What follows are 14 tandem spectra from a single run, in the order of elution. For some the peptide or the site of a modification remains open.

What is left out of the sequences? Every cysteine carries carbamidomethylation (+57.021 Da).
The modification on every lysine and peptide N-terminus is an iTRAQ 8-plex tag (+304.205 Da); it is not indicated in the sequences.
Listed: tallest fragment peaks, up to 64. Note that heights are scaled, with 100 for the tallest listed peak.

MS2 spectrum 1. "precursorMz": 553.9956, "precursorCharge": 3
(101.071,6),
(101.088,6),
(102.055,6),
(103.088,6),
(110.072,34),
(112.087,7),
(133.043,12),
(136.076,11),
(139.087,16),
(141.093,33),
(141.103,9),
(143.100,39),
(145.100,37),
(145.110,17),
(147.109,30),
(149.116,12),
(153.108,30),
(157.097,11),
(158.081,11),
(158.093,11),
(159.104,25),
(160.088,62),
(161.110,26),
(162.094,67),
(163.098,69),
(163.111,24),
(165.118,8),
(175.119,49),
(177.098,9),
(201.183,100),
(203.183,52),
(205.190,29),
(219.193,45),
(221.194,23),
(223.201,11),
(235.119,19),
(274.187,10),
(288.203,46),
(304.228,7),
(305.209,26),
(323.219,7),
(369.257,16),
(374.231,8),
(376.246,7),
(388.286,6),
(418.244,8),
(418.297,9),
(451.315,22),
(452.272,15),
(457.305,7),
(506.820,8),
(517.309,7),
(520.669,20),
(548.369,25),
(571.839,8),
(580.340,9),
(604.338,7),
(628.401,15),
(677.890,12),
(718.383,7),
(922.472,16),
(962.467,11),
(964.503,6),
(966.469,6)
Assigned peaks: 112.09 imm. R-NH3, 158.09 y1-NH3, 175.12 y1, 305.21 whole tag, 369.26 b1 2+, 418.24 y4, 517.31 y5, 571.84 b5 2+, 604.34 y6, 718.38 y7, 922.47 y9
Top candidate: KGFNSVATAR at M+1
Probability: 90%
Modifications: only the fixed ones | Chemical formula: C59[13C]14H123N21[15N]2O20 | Calculated monoisotopic mass: 1657.9725 Da | Explained intensity: 12% | Backbone bonds with an ion: 6 of 9 | From protein: Epoxide hydrolase 1 (EPHX1, P07099) | Precursor neutral mass: 1658.965 Da (M+1 peak)

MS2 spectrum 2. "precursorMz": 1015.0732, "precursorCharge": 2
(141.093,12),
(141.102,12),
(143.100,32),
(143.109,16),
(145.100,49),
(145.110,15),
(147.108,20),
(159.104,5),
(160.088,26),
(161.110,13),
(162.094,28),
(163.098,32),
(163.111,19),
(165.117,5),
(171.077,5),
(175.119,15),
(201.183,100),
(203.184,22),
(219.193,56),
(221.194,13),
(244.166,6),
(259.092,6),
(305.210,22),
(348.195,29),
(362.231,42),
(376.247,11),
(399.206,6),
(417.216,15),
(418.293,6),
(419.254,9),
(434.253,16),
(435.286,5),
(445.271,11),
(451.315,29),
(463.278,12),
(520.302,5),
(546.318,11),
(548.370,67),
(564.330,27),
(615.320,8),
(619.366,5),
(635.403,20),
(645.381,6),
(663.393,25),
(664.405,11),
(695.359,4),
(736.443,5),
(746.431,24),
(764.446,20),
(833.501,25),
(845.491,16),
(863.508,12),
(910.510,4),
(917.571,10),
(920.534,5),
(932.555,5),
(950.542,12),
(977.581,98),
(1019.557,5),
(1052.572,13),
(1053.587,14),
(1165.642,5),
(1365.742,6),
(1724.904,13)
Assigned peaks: 305.21 whole tag, 362.23 b1, 435.29 a2, 445.27 b2-H2O, 451.32 y1, 463.28 b2, 546.32 b3-H2O, 548.37 y2, 564.33 b3, 635.40 y3, 645.38 b4-H2O, 663.39 b4, 736.44 y4, 746.43 b5-H2O, 764.45 b5, 833.50 y5, 845.49 b6-H2O, 863.51 b6, 920.53 y6, 950.54 b7, 1019.56 b8-H2O, 1165.64 y9, 1365.74 y11
Top candidate: GTTVTVSSASPTSPK at M+1
Probability: 99%
Modifications: only the fixed ones | Chemical formula: C73[13C]14H150N22[15N]2O30 | Calculated monoisotopic mass: 2027.1360 Da | Explained intensity: 34% | Backbone bonds with an ion: 13 of 14 | From protein: Immunoglobulin alpha-2 heavy chain (P0DOX2) | Precursor neutral mass: 2028.132 Da (M+1 peak)

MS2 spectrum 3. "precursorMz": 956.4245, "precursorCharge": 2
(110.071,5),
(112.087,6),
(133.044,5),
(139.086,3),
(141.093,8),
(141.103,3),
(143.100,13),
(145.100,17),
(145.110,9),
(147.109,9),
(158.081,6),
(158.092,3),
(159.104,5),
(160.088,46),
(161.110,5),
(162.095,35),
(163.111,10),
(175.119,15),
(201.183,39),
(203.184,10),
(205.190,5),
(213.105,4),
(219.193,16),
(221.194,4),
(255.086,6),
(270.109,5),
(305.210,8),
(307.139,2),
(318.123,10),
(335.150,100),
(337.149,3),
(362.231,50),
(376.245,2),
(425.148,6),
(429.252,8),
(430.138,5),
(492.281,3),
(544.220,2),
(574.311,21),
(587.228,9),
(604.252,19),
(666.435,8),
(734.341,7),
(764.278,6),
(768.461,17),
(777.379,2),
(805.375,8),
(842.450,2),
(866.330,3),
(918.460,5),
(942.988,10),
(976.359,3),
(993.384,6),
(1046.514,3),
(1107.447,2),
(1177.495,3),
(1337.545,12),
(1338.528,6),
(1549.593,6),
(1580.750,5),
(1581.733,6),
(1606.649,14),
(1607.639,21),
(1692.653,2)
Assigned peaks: 112.09 imm. R-NH3, 133.04 imm. C(cam), 158.09 y1-NH3, 175.12 y1, 270.11 int(PGD), 305.21 whole tag, 318.12 y2-NH3, 335.15 y2, 362.23 b1, 430.14 int(CPGD), 574.31 b3, 587.23 y5-NH3, 604.25 y5, 734.34 b4, 764.28 y6, 777.38 a5, 805.38 b5, 918.46 b6, 976.36 y8-NH3, 993.38 y8, 1046.51 b7, 1177.50 y10, 1337.55 y11, 1549.59 y13
Top candidate: GPDCAIQTCPGDCR at M+1
Probability: 99%
Modifications: only the fixed ones | Chemical formula: C68[13C]7H123N24[15N]O27S3 | Calculated monoisotopic mass: 1909.8388 Da | Explained intensity: 45% | Backbone bonds with an ion: 10 of 13 | From protein: Tenascin-X (TNXB, P22105) | Precursor neutral mass: 1910.834 Da (M+1 peak)

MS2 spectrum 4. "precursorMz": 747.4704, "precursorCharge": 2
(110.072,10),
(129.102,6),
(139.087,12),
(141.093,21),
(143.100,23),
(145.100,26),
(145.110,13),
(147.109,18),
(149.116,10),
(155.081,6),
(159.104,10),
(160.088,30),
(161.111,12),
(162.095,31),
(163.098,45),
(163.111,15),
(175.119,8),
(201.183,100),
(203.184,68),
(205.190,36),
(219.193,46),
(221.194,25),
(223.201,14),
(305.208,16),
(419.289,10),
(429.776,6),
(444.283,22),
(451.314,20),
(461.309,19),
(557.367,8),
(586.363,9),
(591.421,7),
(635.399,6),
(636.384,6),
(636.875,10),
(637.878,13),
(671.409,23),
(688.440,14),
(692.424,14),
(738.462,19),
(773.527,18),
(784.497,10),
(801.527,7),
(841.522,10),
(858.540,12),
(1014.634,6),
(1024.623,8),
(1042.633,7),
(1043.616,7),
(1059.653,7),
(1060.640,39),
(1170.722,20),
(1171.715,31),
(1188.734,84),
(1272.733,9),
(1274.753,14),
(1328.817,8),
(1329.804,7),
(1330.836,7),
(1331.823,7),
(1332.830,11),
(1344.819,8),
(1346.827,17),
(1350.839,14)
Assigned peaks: 429.78 b5 2+, 451.31 y1, 461.31 b1, 557.37 b2-NH3, 635.40 y3, 671.41 b3-NH3, 688.44 b3, 692.42 y4, 738.46 parent-NH3 2+, 773.53 a4, 784.50 b4-NH3, 801.53 b4, 841.52 b5-NH3, 858.54 b5, 1014.63 y7-H2O, 1024.62 b7-H2O, 1042.63 b7
Top candidate: RLNIGPSK at M+1
Probability: 99%
Modifications: only the fixed ones | Chemical formula: C52[13C]14H117N19[15N]2O17 | Calculated monoisotopic mass: 1491.9347 Da | Explained intensity: 18% | Backbone bonds with an ion: 5 of 7 | From protein: Collagen alpha-3(VI) chain (COL6A3, P12111) | Precursor neutral mass: 1492.926 Da (M+1 peak)

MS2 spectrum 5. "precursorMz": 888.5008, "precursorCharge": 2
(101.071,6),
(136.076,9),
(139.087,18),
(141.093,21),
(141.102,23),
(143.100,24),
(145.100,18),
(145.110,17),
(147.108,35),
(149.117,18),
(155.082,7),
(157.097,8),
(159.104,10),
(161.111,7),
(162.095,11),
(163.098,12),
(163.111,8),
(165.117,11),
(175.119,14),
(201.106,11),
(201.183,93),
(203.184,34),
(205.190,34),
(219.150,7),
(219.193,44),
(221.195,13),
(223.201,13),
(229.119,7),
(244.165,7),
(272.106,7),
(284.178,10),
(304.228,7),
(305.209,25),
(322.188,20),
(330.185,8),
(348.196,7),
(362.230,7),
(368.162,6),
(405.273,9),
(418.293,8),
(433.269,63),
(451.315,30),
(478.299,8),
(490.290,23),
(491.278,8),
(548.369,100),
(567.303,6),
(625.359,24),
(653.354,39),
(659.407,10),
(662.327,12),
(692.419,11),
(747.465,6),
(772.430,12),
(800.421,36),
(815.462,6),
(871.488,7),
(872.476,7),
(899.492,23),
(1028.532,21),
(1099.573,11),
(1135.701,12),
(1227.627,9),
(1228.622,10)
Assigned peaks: 101.07 imm. Q, 136.08 imm. Y, 368.16 int(GYF), 405.27 a1, 433.27 b1, 451.32 y1, 490.29 b2, 548.37 y2, 625.36 a3, 653.35 b3, 659.41 y3-NH3, 747.47 y4, 772.43 a4, 800.42 b4, 899.49 b5, 1028.53 b6, 1099.57 b7, 1227.63 b8, 1228.62 b8 13C
Top candidate: QGYFVEAQPK at M+1
Probability: 99%
Modifications: only the fixed ones | Chemical formula: C68[13C]14H127N19[15N]2O22 | Calculated monoisotopic mass: 1773.9875 Da | Explained intensity: 39% | Backbone bonds with an ion: 9 of 9 | From protein: Serum amyloid P-component (APCS, P02743) | Precursor neutral mass: 1774.987 Da (M+1 peak)

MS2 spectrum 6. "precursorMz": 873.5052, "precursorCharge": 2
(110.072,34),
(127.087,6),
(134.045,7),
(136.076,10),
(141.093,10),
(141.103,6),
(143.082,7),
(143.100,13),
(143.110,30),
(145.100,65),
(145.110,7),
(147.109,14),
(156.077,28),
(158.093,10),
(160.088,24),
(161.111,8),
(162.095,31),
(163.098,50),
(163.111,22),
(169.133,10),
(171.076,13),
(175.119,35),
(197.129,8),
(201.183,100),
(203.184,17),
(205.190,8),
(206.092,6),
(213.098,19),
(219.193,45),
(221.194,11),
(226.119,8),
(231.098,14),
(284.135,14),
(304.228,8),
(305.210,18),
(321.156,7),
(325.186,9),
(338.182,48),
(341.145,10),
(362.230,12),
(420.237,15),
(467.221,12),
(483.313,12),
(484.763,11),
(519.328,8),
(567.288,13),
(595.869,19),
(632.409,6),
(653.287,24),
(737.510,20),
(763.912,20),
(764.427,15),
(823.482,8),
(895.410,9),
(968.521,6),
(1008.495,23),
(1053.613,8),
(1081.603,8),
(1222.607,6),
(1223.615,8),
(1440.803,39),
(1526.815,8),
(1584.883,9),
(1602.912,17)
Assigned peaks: 136.08 imm. Y, 158.09 y1-NH3, 175.12 y1, 305.21 whole tag, 321.16 y2-NH3, 338.18 y2, 467.22 y3, 653.29 y5, 737.51 b1, 895.41 y7, 1008.50 y8
Top candidate: KLLEGEEYR at M+1
Probability: 99%
Modifications: only the fixed ones | Chemical formula: C64[13C]14H129N19[15N]2O23 | Calculated monoisotopic mass: 1743.9981 Da | Explained intensity: 19% | Backbone bonds with an ion: 6 of 8 | Precursor neutral mass: 1744.996 Da (M+1 peak)

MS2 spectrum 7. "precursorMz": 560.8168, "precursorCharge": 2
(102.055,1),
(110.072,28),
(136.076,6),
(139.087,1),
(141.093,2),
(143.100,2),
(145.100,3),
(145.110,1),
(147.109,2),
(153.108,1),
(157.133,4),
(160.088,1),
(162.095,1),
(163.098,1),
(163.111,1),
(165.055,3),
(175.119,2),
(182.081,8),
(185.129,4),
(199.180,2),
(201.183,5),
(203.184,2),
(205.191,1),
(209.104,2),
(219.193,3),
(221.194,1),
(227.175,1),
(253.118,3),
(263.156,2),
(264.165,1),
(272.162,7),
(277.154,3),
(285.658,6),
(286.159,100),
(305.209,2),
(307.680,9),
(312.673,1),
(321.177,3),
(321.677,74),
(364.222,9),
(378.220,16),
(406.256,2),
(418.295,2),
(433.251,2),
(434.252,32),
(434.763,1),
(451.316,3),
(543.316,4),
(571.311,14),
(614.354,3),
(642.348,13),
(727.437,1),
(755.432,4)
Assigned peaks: 102.06 imm. E, 110.07 imm. H, 136.08 imm. Y, 182.08 y1, 253.12 y2, 305.21 whole tag, 378.22 b4 2+, 406.26 a1, 434.25 b1, 434.76 b5 2+, 543.32 a2, 571.31 b2, 614.35 a3, 642.35 b3, 727.44 a4, 755.43 b4
Top candidate: EHALLAY
Probability: 98%
Modifications: only the fixed ones | Chemical formula: C45[13C]7H81N12[15N]O14 | Calculated monoisotopic mass: 1119.6231 Da | Precursor mass error: -3.6 ppm | Explained intensity: 34% | Backbone bonds with an ion: 6 of 6 | Precursor neutral mass: 1119.619 Da | Termini: one end was not made by the enzyme

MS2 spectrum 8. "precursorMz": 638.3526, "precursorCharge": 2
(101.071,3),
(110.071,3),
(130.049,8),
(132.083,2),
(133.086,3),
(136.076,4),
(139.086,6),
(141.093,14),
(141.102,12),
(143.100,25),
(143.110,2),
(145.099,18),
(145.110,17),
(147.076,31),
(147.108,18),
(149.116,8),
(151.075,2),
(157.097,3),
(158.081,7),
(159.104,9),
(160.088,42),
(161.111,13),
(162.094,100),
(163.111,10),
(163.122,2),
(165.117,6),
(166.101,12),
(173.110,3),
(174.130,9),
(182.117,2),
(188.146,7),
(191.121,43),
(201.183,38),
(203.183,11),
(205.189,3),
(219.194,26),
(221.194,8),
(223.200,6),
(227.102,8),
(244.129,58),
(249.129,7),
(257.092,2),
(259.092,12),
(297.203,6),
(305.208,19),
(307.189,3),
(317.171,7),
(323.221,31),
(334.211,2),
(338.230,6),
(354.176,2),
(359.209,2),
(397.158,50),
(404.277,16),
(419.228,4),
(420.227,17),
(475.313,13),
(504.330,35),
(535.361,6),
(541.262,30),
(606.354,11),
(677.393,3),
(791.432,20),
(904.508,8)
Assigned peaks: 101.07 imm. Q, 130.05 y1-NH3, 147.08 y1, 227.10 y2-NH3, 244.13 y2, 305.21 whole tag, 354.18 y3-H2O, 404.28 b1, 475.31 b2, 606.35 b3, 677.39 b4, 791.43 b5, 904.51 b6
Top candidate: VAMANIQPQ
Probability: 99%
Modifications: only the fixed ones | Chemical formula: C48[13C]7H94N15[15N]O16S | Calculated monoisotopic mass: 1274.6960 Da | Precursor mass error: -4.2 ppm | Explained intensity: 22% | Backbone bonds with an ion: 8 of 8 | From protein: Vinculin (VCL, P18206) | Precursor neutral mass: 1274.691 Da | Termini: one end was not made by the enzyme

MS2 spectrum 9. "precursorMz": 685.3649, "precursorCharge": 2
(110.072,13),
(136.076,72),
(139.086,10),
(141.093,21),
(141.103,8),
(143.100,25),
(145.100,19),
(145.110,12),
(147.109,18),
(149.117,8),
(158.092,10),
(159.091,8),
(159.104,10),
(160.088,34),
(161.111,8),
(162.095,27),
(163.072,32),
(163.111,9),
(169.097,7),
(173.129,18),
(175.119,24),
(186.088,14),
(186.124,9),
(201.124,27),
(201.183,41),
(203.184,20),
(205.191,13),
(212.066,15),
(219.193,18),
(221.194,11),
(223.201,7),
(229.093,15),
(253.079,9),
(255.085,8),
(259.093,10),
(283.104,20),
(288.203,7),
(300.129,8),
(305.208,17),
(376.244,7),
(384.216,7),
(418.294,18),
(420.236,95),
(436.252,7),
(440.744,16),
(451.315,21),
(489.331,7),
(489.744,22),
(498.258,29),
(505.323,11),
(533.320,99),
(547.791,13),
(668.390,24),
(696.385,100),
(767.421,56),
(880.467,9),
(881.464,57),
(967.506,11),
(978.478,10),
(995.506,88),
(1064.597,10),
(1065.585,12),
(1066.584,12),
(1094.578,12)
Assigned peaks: 136.08 imm. Y, 158.09 int(AN-CO), 163.07 y2, 173.13 int(LS-CO), 186.09 int(AN), 201.12 int(LS), 229.09 int(NN), 300.13 int(ANN), 420.24 b1, 505.32 a2, 533.32 b2, 668.39 a3, 696.39 b3, 767.42 b4, 881.46 b5, 967.51 a6, 978.48 b6-NH3, 995.51 b6, 1066.58 a7, 1094.58 b7
Top candidate: DLYANNVLSG
Probability: 99%
Modifications: only the fixed ones | Chemical formula: C53[13C]7H96N15[15N]O20 | Calculated monoisotopic mass: 1368.7192 Da | Precursor mass error: -2.9 ppm | Explained intensity: 55% | Backbone bonds with an ion: 8 of 9 | Precursor neutral mass: 1368.715 Da | Termini: one end was not made by the enzyme

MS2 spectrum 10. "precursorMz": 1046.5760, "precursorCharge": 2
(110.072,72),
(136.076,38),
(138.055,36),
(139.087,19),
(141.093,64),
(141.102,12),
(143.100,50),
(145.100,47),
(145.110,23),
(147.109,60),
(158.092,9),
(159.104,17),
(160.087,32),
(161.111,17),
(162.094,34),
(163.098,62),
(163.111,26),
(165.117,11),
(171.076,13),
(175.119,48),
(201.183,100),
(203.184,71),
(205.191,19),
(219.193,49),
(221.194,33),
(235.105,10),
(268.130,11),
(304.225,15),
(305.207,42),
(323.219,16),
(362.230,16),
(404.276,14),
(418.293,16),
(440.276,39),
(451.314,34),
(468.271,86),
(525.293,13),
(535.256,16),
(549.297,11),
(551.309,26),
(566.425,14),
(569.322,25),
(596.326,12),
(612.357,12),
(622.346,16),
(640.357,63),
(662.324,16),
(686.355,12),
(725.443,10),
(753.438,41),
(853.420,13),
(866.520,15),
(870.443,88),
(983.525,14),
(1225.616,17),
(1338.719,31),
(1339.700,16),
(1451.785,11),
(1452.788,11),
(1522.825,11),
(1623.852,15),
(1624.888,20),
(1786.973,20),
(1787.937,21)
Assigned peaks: 110.07 imm. H, 136.08 imm. Y, 158.09 y1-NH3, 175.12 y1, 440.28 a1, 468.27 b1, 549.30 y5, 551.31 b2-H2O, 569.32 b2, 612.36 a3, 622.35 b3-H2O, 640.36 b3, 686.36 y6, 725.44 a4, 753.44 b4, 853.42 y8-NH3, 866.52 b5, 870.44 y8, 983.53 y9, 1225.62 y11, 1338.72 y12, 1451.79 y13, 1452.79 y13 13C, 1522.83 y14, 1623.85 y15
Top candidate: YTAILNQIPSHSSSIR at M+1
Probability: 99%
Modifications: only the fixed ones | Chemical formula: C85[13C]7H151N26[15N]O28 | Calculated monoisotopic mass: 2090.1427 Da | Explained intensity: 40% | Backbone bonds with an ion: 10 of 15 | From protein: Collagen alpha-1(XIV) chain (COL14A1, Q05707) | Precursor neutral mass: 2091.137 Da (M+1 peak)

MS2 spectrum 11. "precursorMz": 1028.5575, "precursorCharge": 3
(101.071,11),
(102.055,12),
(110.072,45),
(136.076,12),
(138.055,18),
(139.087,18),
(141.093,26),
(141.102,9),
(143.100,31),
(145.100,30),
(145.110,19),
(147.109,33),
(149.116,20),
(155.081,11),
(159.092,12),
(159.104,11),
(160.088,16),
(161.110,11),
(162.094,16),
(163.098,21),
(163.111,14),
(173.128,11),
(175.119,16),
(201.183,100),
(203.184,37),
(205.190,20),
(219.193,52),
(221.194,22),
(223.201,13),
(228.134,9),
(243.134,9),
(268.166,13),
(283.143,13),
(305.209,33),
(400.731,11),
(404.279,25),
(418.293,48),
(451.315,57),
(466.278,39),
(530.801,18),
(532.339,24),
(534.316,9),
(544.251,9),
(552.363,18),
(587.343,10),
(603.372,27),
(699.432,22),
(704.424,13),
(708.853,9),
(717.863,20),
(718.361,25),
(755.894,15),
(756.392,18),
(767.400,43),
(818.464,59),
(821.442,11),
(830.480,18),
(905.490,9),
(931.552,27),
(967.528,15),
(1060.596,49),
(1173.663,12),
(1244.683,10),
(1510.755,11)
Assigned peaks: 101.07 imm. Q, 102.06 imm. E, 110.07 imm. H, 305.21 whole tag, 418.29 b1, 451.32 y1, 532.34 b2, 544.25 int(PGQNF), 552.36 y2, 603.37 b3, 699.43 y3, 704.42 b4, 755.89 y10 2+, 756.39 y10 2+ 13C, 818.46 b5, 830.48 y4, 931.55 b6, 967.53 y5, 1060.60 b7, 1173.66 b8, 1510.76 y10
Top candidate: LNATNIELATVQPGQNFHMFTK at M+1
Probability: 98%
Modifications: only the fixed ones | Chemical formula: C124[13C]14H220N36[15N]2O39S | Calculated monoisotopic mass: 3081.6531 Da | Explained intensity: 38% | Backbone bonds with an ion: 14 of 21 | From protein: Proteasome subunit alpha type-5 (PSMA5, P28066) | Precursor neutral mass: 3082.651 Da (M+1 peak)

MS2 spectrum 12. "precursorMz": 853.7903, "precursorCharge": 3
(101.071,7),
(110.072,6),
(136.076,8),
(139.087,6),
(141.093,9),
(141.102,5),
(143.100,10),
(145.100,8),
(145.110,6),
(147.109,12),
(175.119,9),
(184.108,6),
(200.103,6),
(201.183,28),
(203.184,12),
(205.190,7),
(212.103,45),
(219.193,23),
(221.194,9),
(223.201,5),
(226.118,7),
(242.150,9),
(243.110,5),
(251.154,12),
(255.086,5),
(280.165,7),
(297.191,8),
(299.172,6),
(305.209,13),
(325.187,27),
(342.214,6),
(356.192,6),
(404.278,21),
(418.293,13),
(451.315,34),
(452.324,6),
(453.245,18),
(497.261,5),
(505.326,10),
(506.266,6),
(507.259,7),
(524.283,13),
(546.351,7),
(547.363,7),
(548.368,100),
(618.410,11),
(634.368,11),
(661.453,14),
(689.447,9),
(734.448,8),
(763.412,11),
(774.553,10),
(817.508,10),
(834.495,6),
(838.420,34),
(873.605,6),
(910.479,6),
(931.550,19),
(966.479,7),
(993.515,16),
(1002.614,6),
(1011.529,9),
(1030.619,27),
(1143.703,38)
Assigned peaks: 101.07 imm. Q, 136.08 imm. Y, 175.12 y1, 634.37 b3, 763.41 b4, 838.42 y6, 910.48 b5, 966.48 y7, 993.52 b6-H2O, 1011.53 b6
Top candidate: TLDEFTIIQNLQPQYQFR at M+1
Probability: 85%
Modifications: only the fixed ones | Chemical formula: C110[13C]7H180N29[15N]O34 | Calculated monoisotopic mass: 2557.3483 Da | Explained intensity: 14% | Backbone bonds with an ion: 7 of 17 | From protein: Complement C1r subcomponent (C1R, P00736) | Precursor neutral mass: 2558.349 Da (M+1 peak)

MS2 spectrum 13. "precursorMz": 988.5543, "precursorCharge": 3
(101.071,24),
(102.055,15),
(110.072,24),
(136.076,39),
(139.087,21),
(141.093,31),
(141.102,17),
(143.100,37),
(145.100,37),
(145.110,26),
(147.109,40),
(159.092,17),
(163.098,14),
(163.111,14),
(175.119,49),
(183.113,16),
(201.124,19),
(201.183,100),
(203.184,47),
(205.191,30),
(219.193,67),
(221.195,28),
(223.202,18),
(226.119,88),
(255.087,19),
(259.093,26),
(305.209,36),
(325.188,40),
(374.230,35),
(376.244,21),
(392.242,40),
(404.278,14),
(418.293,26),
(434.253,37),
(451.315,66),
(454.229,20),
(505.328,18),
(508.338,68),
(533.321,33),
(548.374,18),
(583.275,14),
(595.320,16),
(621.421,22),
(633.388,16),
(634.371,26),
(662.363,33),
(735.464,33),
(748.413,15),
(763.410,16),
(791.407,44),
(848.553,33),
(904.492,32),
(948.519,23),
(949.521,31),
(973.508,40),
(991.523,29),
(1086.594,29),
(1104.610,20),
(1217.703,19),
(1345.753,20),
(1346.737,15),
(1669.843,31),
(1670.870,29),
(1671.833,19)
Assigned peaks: 101.07 imm. Q, 102.06 imm. E, 305.21 whole tag, 325.19 int(PQV), 434.25 b1, 451.32 y1, 454.23 int(PQVE), 505.33 a2, 508.34 y2, 533.32 b2, 583.28 int(PQVEE), 621.42 y3, 634.37 a3, 662.36 b3, 735.46 y4, 763.41 a4, 791.41 b4, 848.55 y5, 904.49 b5, 973.51 b6-H2O, 991.52 b6, 1086.59 b7-H2O, 1104.61 b7, 1217.70 b8, 1345.75 b9
Top candidate: EVEEISLLQPQVEESVLNLGK at M+2
Probability: 75%
Next best: EVEEISLLQPQ[Deamidated]VEESVLNLGK at M+1 (prob. 10%); EVEEISLLQ[Deamidated]PQVEESVLNLGK at M+1 (prob. 10%)
From protein: Nucleolar protein 56 (NOP56, O00567) | Precursor neutral mass: 2962.641 Da (M+2 peak)

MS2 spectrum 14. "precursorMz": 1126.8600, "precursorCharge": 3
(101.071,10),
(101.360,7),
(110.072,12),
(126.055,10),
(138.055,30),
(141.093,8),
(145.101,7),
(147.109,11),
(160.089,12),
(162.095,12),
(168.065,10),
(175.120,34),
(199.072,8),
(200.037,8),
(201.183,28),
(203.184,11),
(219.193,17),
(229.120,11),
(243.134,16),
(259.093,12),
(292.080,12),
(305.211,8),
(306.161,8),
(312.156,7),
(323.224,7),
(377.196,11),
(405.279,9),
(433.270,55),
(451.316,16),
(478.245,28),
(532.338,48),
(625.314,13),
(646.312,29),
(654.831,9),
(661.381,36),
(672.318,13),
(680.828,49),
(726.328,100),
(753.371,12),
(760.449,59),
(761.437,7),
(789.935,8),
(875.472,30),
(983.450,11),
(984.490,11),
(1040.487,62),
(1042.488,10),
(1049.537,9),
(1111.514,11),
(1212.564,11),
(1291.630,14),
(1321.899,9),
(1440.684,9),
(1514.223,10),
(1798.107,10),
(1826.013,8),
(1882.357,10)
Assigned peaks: 101.07 imm. Q, 175.12 y1, 229.12 int(VE), 243.13 int(LE), 292.08 int(CM), 305.21 whole tag, 306.16 y2, 377.20 y3, 405.28 a1, 433.27 b1, 478.25 y4, 532.34 b2, 625.31 y5, 661.38 b3, 753.37 y6, 760.45 b4, 875.47 b5, 983.45 y8, 1040.49 y9, 1111.51 y10, 1212.56 y11, 1291.63 b8, 1440.68 y13
Top candidate: QVEVDCQQCMLEILDTAGTEQFTAMR at M+1
Probability: 99%
Modifications: only the fixed ones | Chemical formula: C133[13C]7H229N38[15N]O49S4 | Calculated monoisotopic mass: 3376.5714 Da | Explained intensity: 50% | Backbone bonds with an ion: 17 of 25 | From protein: Ras-related protein Rap-1A (RAP1A, P62834) | Precursor neutral mass: 3377.558 Da (M+1 peak)

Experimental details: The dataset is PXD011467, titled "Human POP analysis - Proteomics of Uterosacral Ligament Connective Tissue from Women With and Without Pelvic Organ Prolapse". The sample derives from Homo sapiens. Protease: trypsin. Acquisition was done on Q Exactive.